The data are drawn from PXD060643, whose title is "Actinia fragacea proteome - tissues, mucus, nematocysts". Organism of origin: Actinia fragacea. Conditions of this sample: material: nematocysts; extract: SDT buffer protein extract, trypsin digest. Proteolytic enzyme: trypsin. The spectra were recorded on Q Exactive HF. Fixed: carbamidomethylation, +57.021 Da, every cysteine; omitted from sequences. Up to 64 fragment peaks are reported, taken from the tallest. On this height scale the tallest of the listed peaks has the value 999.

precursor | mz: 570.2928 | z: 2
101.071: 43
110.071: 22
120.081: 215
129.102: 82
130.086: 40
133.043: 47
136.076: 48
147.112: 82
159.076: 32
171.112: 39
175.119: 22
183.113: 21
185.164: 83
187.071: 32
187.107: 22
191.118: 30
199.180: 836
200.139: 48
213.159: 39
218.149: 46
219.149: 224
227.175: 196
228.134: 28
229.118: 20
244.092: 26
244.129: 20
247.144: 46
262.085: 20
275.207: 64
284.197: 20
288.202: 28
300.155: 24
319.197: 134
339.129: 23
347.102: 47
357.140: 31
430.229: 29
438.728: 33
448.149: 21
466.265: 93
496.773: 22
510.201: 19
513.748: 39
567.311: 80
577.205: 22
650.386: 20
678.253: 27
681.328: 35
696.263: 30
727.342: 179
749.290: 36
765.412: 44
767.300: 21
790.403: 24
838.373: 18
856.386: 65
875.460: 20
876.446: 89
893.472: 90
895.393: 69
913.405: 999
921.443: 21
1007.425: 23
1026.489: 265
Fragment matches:
imm(F) 120.08
y1-18 129.10
y1-17 130.09
imm(C(cam)) 133.04
y1 147.11
internal GE-28 159.08
internal LG 171.11
internal GE 187.07
a2 199.18
y2-18 200.14
y2 218.15
b2 227.18
internal CT 262.09
b3 284.20
internal LGE 300.16
y3 319.20
internal GEC 347.10
internal GECT 448.15
y4 466.27
internal CTFT 510.20
y9^2+ 513.75
y5 567.31
y6 727.34
y7-18 838.37
y7 856.39
y8-18 895.39
y8 913.41
y9 1026.49
Ranking:
1. ILGECTFTAK [99%]
Mods: only the fixed ones; Precursor mass error: +1.6 ppm; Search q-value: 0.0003; Protein match: Uncharacterized protein LOC116287358 isoform X1 (LOC116287358, A0A6P8H366); Location: 514-523; Measured neutral mass: 1138.571 Da; Residues whose order the peaks leave open: none